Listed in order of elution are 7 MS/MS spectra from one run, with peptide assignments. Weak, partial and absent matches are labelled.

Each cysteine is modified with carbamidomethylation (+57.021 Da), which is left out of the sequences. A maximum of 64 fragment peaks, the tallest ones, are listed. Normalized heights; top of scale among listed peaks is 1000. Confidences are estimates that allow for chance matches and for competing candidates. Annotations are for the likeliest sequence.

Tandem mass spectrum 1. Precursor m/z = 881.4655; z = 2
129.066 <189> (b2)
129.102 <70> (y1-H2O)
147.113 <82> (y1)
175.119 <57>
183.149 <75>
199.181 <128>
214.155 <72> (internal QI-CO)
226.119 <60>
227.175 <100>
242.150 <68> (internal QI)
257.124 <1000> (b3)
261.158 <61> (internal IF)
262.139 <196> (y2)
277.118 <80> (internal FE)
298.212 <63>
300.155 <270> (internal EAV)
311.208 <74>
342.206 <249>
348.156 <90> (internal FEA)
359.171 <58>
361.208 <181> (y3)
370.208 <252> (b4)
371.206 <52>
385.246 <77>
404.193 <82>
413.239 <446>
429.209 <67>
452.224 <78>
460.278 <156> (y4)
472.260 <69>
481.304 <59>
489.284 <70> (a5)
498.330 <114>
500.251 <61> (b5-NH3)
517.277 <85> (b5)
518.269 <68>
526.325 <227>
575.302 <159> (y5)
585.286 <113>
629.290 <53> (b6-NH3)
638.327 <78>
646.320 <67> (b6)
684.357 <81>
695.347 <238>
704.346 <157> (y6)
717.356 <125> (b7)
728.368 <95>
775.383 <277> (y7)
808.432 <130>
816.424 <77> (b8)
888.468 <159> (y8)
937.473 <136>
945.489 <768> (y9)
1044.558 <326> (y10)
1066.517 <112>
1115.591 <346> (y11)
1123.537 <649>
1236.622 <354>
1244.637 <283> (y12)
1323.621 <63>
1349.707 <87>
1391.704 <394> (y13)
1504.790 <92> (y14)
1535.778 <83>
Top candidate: GAQIFEAVGLAEDVVDK at M+1
Estimated probability: 0.90
Other candidates: none in contention
Observed mass: 1760.916 Da (M+1 peak)

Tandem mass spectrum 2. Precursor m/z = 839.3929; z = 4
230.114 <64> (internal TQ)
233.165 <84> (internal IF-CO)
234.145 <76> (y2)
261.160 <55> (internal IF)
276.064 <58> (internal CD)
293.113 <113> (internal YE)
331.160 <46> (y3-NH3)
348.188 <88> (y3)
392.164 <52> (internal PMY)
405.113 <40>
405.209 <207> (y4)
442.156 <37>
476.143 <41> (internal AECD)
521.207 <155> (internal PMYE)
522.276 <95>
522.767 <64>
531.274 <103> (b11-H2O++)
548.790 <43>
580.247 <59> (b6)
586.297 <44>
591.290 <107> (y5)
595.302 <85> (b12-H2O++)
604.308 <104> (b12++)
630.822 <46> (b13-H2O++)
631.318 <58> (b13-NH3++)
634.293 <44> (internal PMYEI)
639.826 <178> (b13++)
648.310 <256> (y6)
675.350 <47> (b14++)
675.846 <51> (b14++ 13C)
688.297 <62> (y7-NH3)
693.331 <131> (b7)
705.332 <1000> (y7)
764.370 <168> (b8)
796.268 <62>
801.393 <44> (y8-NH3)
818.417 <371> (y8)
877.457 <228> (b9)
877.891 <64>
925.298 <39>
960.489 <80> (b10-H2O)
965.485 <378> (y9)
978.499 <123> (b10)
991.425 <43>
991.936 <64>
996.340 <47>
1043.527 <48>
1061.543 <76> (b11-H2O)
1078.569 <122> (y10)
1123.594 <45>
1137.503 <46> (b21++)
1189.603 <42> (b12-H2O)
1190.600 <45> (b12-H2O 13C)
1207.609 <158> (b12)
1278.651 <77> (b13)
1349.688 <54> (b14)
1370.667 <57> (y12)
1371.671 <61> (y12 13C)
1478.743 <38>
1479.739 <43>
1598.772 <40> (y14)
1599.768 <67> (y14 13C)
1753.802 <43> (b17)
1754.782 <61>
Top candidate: AANDAHIALTTQAAECDPMYEIFLGGWGNSK at M+3
Estimated probability: 0.99
Other candidates: none in contention
Observed mass: 3353.542 Da (M+3 peak)

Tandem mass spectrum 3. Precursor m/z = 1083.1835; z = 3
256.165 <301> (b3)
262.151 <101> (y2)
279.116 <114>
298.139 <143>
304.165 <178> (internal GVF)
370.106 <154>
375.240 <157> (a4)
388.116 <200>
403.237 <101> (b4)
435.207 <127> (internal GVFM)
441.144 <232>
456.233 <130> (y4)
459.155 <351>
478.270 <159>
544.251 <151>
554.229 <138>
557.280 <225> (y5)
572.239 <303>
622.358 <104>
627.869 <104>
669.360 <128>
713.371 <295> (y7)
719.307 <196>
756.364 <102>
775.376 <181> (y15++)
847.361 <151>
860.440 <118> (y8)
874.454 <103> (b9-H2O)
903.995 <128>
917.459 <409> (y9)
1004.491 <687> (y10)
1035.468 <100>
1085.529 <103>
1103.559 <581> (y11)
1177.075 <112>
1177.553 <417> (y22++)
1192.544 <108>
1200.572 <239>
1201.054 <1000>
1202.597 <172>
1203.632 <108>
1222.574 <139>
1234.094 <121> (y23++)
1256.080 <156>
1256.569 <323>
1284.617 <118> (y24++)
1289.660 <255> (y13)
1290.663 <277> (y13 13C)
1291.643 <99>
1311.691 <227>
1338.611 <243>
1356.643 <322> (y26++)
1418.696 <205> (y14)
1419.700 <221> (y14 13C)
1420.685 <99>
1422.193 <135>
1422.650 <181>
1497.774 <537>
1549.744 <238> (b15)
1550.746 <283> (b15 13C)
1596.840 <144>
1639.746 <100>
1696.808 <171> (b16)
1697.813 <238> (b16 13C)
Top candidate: VGVFMGSTIGEN[Deamidated]DQLFMESVVSGFGVTGHSR at M+2
Estimated probability: 0.70
Other candidates: VGVFMGSTIGENDQ[Deamidated]LFMESVVSGFGVTGHSR at M+2, probability 0.15
Observed mass: 3246.529 Da (M+2 peak)

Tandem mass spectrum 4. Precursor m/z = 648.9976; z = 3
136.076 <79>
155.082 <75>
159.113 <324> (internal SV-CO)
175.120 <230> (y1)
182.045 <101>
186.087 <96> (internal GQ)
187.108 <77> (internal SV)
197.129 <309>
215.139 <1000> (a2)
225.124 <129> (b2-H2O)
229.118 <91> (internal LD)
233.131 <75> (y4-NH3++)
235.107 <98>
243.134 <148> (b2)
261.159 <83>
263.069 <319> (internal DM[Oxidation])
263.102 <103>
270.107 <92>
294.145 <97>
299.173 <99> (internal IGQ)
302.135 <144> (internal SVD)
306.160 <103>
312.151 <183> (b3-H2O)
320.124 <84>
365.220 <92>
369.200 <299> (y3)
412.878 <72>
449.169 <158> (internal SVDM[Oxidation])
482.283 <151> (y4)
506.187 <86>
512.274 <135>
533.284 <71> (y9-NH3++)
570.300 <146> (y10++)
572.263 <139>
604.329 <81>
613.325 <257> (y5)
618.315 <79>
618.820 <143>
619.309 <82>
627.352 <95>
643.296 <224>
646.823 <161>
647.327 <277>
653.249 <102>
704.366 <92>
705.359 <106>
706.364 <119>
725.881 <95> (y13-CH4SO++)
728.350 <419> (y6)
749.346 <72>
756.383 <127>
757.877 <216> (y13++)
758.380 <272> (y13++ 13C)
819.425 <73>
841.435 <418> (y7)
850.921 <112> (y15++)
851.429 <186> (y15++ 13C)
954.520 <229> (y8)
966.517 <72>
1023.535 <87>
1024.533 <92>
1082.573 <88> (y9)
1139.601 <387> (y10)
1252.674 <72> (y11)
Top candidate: EISVDM[Oxidation]IGQILDMLGHR at M+2
Estimated probability: 0.99
Other candidates: none in contention
Observed mass: 1943.971 Da (M+2 peak)

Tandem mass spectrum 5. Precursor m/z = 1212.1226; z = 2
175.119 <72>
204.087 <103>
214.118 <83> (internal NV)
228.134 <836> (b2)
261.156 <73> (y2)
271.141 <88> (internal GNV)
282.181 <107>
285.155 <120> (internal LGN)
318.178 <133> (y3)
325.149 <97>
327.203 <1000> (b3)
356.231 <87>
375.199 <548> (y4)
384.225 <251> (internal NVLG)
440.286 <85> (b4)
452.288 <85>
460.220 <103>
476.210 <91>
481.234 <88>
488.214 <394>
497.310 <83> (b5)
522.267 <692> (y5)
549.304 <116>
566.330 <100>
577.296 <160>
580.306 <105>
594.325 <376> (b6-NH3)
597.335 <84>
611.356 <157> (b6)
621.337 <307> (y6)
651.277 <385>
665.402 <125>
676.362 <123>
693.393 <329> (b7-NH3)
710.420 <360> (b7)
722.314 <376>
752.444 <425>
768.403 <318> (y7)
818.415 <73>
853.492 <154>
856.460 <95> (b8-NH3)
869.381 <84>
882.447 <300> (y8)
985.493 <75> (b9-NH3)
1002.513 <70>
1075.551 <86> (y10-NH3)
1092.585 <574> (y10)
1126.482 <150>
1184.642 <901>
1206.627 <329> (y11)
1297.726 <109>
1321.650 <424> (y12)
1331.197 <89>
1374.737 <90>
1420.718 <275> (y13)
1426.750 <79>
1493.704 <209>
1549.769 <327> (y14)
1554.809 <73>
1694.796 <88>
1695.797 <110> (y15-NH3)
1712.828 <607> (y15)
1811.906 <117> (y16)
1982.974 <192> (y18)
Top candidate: LNVLGNVYEVDNPLNFVFGGNK at M+1
Estimated probability: 0.99
Other candidates: none in contention
Observed mass: 2422.231 Da (M+1 peak)

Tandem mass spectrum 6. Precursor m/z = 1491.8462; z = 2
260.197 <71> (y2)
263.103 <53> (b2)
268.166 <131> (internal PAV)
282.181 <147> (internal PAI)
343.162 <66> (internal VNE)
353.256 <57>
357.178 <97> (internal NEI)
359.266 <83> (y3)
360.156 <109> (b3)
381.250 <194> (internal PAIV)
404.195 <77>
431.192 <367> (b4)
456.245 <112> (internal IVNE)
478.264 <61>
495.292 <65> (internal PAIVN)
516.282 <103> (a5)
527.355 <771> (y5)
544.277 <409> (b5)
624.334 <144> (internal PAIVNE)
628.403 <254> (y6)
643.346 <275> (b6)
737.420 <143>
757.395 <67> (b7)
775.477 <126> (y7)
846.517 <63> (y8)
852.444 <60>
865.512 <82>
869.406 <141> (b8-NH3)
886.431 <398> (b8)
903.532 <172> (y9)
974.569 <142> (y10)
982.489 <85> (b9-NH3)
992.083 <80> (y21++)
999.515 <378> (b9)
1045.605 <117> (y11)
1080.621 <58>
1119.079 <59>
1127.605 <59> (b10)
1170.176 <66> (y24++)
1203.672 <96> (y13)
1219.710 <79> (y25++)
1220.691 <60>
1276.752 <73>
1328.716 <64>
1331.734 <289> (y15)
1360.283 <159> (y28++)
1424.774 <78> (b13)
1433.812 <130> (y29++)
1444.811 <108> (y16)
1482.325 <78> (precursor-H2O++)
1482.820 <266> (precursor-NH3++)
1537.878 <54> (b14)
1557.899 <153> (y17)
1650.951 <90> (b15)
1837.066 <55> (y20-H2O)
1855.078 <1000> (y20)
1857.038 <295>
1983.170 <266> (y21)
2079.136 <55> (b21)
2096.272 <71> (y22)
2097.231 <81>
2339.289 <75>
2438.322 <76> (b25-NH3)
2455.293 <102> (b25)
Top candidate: DFPAIVNEIKPSILIGASAAAGAFTPAVLK at M+1
Estimated probability: 0.99
Other candidates: none in contention
Observed mass: 2981.678 Da (M+1 peak)

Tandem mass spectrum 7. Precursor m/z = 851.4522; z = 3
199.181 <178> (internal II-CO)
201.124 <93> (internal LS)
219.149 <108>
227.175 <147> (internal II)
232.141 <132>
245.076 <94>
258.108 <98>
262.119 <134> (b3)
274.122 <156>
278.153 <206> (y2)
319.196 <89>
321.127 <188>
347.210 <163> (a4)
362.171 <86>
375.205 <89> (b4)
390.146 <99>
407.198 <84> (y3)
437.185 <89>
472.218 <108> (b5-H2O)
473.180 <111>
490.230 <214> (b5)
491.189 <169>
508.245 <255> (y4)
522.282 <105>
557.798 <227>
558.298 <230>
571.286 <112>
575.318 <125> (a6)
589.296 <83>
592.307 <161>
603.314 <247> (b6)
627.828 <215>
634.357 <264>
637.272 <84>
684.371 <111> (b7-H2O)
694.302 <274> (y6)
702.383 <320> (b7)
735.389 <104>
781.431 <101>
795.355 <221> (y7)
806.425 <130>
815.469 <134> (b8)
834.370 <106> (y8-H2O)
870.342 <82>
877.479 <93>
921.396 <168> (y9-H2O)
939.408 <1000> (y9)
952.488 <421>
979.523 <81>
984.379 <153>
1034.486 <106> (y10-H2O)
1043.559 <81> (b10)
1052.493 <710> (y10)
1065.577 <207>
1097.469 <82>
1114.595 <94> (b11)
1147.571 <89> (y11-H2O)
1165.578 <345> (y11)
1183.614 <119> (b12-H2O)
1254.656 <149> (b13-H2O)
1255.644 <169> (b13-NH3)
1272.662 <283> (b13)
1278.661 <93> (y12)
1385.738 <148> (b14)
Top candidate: FGGIDIVINNASAIILSGTGETEMK at M+2
Estimated probability: 0.90
Other candidates: none in contention
Observed mass: 2551.335 Da (M+2 peak)

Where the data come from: The sample analysed here came from Psylliodes chrysocephalus. Sample conditions: material: whole body, adult females (pool of 4). Peptides were generated by digestion with trypsin. Recorded with HCD fragmentation (instrument: Q Exactive).